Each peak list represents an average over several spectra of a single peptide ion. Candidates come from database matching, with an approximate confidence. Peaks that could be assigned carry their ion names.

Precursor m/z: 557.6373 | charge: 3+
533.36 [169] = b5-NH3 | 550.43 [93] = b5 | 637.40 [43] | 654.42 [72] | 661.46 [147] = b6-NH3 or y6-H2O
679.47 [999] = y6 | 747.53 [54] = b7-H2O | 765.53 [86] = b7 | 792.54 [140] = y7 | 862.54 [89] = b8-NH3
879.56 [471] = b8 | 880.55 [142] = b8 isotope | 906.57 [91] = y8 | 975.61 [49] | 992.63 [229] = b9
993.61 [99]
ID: KPLPNQSNIFTAQGR
Confidence in the match: fairly confident
Mods: none
Elemental formula: C73H119N23O22
Calculated mass: 1669.8900 Da
Cleavages seen: 4 of 14

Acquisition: Sampled organism(s): Zea mays. Peptide fragmentation: HCD. The fragment scans are low resolution (about ±0.5 m/z).